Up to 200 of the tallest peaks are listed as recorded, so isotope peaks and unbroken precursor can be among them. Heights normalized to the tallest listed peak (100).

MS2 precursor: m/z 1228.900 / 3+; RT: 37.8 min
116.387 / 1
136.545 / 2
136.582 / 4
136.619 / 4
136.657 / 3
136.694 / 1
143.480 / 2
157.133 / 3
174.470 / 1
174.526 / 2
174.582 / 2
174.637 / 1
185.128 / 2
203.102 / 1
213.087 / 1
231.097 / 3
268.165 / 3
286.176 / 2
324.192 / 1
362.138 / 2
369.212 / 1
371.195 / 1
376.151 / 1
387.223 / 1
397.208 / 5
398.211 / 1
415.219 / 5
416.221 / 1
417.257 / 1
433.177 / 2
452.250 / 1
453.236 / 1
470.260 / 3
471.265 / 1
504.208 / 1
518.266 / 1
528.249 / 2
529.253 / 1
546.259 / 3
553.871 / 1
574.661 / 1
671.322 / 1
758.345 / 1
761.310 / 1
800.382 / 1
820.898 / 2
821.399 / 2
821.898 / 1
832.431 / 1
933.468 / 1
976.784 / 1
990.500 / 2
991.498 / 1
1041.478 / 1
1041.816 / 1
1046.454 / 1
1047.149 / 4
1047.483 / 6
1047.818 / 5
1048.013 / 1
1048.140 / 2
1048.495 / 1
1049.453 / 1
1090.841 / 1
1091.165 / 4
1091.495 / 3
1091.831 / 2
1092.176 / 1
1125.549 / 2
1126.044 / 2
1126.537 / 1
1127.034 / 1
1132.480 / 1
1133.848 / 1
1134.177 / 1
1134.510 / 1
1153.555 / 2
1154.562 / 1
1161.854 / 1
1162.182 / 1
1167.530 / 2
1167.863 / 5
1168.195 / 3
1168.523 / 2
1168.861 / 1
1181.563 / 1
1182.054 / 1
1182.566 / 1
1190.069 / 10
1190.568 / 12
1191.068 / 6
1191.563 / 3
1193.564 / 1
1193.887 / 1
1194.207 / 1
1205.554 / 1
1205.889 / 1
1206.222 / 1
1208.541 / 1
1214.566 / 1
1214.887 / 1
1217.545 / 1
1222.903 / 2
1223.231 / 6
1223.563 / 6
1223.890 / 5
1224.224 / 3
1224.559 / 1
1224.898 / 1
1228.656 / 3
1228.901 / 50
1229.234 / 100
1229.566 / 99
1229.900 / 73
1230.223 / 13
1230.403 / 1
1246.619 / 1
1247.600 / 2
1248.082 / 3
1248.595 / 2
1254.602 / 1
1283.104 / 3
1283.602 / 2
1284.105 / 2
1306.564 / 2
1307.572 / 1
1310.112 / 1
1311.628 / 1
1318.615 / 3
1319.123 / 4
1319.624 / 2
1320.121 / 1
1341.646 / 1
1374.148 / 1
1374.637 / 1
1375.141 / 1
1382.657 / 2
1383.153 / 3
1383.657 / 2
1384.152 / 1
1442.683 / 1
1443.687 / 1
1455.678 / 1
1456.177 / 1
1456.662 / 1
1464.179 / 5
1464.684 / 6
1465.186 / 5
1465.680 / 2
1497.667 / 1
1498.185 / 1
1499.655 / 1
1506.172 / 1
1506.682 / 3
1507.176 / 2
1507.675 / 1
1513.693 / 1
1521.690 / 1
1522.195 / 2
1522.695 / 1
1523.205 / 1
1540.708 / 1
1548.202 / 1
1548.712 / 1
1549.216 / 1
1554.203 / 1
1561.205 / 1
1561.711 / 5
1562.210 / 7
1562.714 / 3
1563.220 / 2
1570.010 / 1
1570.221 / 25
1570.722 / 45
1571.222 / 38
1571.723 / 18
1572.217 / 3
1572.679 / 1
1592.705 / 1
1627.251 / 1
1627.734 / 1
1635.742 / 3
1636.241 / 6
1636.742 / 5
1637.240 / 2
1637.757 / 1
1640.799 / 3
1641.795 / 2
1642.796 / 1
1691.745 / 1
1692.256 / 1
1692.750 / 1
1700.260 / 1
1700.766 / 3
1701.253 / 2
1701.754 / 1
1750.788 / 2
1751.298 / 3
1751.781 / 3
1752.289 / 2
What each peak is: a2 (157.133), b2 (185.128), int TT (203.102), int PD (213.087), int TE (231.097), b3-18 (268.165), b3 (286.176), int TEM (362.138), int PDY (376.151), a4 (387.223), b4-18 (397.208), b4-18 isotope (398.211), b4 (415.219), b4 isotope (416.221), y3 (417.257), int PDYQ (504.208), a5 (518.266), b5-18 (528.249), b5-18 isotope (529.253), b5 (546.259), y12^2 (671.322), b7 (758.345), y15^2 (820.898), y15^2 isotope (821.399), y15^2 2nd isotope (821.898), y7 (832.431), y8 (933.468), y9 (990.500), y9 isotope (991.498), b9 (1049.453), y20^2 (1125.549), y20^2 isotope (1126.044), y20^2 2nd isotope (1126.537), y20^2 3rd isotope (1127.034), y30^3 (1133.848), y30^3 isotope (1134.177), y30^3 2nd isotope (1134.510), y10 (1153.555), y10 isotope (1154.562), y31^3 (1167.530), y31^3 isotope (1167.863), y31^3 2nd isotope (1168.195), y31^3 3rd isotope (1168.523), y21-17^2 (1181.563), y21^2 (1190.069), y21^2 isotope (1190.568), y21^2 2nd isotope (1191.068), y21^2 3rd isotope (1191.563), p-18^3 (1222.903), p-17^3 (1223.231), p-17^3 isotope (1223.563), p-17^3 2nd isotope (1223.890), p-17^3 3rd isotope (1224.224), p^3 (1228.901), p^3 isotope (1229.234), p^3 2nd isotope (1229.566), p^3 3rd isotope (1229.900), y22^2 (1247.600), y11 (1254.602), y23^2 (1283.104), y23^2 isotope (1283.602), y23^2 2nd isotope (1284.105), b12 (1306.564), b12 isotope (1307.572), y24-17^2 (1310.112), y24^2 (1318.615), y24^2 isotope (1319.123), y24^2 2nd isotope (1319.624), y24^2 3rd isotope (1320.121), y12 (1341.646), y25-17^2 (1374.148), y25-17^2 isotope (1374.637), y25-17^2 2nd isotope (1375.141), y25^2 (1382.657), y25^2 isotope (1383.153), y25^2 2nd isotope (1383.657), y25^2 3rd isotope (1384.152), y13 (1442.683), y13 isotope (1443.687), y26-17^2 (1455.678), y26-17^2 isotope (1456.177), y26^2 (1464.179), y26^2 isotope (1464.684), y26^2 2nd isotope (1465.186), y26^2 3rd isotope (1465.680), y27^2 (1521.690), y27^2 isotope (1522.195), y27^2 2nd isotope (1522.695), y27^2 3rd isotope (1523.205), b29-18^2 (1561.205), b29-17^2 (1561.711), b29-17^2 isotope (1562.210), b29-17^2 2nd isotope (1562.714), b29-17^2 3rd isotope (1563.220), b29^2 (1570.221), b29^2 isotope (1570.722), b29^2 2nd isotope (1571.222), b29^2 3rd isotope (1571.723), y29-17^2 (1627.251), y29^2 (1635.742), y29^2 isotope (1636.241), y29^2 2nd isotope (1636.742), y29^2 3rd isotope (1637.240), y15 (1640.799), y15 isotope (1641.795), y15 2nd isotope (1642.796), b31^2 (1691.745), b31^2 isotope (1692.256), b31^2 2nd isotope (1692.750), y30^2 (1700.260), y30^2 isotope (1700.766), y30^2 2nd isotope (1701.253), y30^2 3rd isotope (1701.754), y31^2 (1750.788), y31^2 isotope (1751.298)
First choice: ALTEMPDYQAADERPNNQPTTSTYGTANTENRK [0.99]
Formula: C152H238N46O59S; Share of listed intensity explained: 84%; Bonds covered: 23 of 32; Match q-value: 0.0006; Observed mass: 3683.678 Da; Stretches of unproven order: A1-L2, R14-Q18, P19-T20, A27-T29, R32-K33

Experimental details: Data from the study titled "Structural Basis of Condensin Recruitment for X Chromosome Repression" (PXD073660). Sample source (organism): Caenorhabditis elegans. Proteins were proteolysed with trypsin. Source instrument: Orbitrap Ascend.